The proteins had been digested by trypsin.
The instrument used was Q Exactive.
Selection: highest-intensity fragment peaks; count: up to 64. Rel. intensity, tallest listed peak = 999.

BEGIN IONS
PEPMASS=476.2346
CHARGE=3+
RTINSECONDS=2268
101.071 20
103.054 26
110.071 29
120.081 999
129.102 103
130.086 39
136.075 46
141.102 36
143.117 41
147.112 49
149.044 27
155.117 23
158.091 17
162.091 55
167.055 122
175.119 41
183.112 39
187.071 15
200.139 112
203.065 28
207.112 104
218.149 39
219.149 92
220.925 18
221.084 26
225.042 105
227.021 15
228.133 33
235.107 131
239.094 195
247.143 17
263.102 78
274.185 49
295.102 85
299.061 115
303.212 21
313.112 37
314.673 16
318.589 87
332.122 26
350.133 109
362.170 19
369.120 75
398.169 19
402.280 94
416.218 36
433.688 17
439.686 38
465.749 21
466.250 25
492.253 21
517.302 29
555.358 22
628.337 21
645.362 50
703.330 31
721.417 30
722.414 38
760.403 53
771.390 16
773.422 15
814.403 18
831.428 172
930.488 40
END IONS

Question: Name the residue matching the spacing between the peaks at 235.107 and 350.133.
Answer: The step is 115.026; aspartate (D) has residue mass 115.027 and matches it.

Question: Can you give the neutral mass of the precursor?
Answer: Taking the proton mass 1.00728 off the m/z and then multiplying by 3 gives 1425.682 Da.

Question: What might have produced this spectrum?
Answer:
1. FSDFVADQDVRK [99%]

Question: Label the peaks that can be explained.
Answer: {"147.112": "y1", "303.212": "y2", "402.280": "y3", "517.302": "y4", "645.362": "y5", "831.428": "y7", "416.218": "y7++", "930.488": "y8", "465.749": "y8++", "235.107": "b2", "350.133": "b3", "129.102": "y1-H2O", "130.086": "y1-NH3", "628.337": "y5-NH3", "314.673": "y5-NH3++", "814.403": "y7-NH3", "332.122": "b3-H2O", "207.112": "a2", "187.071": "internal AD", "203.065": "internal SD", "219.149": "internal FV-CO", "247.143": "internal FV", "263.102": "internal DF", "362.170": "internal DFV", "101.071": "Imm-Q", "120.081": "Imm-F", "466.250": "y8++ 13C"}

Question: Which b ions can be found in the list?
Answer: b2 and b3.

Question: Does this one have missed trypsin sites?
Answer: 1, after R11.

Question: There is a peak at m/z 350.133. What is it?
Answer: The m/z 350.133 peak is b3, meaning the first 3 residues (FSD), charge 1+.